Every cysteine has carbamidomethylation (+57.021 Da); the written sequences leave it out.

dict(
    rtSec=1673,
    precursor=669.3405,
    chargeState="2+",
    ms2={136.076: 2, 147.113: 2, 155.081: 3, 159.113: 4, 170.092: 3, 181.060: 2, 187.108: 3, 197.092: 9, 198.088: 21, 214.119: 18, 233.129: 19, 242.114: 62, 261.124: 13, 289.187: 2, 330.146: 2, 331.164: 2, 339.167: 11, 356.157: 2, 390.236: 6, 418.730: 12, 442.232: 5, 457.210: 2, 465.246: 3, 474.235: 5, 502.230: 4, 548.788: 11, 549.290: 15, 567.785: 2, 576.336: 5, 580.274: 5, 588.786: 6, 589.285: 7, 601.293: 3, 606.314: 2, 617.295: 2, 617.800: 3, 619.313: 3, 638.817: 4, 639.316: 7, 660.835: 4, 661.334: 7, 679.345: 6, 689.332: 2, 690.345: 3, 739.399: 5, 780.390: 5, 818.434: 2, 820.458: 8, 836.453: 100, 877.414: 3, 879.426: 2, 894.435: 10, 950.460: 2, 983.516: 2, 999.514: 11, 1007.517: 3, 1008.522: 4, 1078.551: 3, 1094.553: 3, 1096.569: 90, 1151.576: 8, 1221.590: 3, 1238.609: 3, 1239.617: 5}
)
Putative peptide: [+26.0157]-TNPYPYSVTAAK (prob. 80%)
Measured neutral mass: 1336.666 Da
Ion assignments: 147.113 y1, 289.187 y3, 390.236 y4, 576.336 y6, 739.399 y7, 836.453 y8, 418.730 y8²⁺, 999.514 y9, 1096.569 y10, 548.788 y10²⁺, 242.114 b2, 339.167 b3, 502.230 b4, 818.434 y8-H2O, 1078.551 y10-H2O, 214.119 a2, 474.235 a4, 159.113 int. SV-CO, 187.108 int. SV, 233.129 int. PY-CO, 261.124 int. PY, 619.313 int. PYSVTA, 136.076 imm Y, 549.290 y10²⁺ isotope

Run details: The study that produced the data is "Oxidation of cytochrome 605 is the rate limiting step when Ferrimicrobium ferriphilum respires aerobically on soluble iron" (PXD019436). The specimen is from Ferrimicrobium acidiphilum DSM 19497. Sample conditions: strain: DSM 19497; material: cells. Proteolysis: trypsin. Fragmentation was carried out by HCD, with Orbitrap Fusion as the instrument.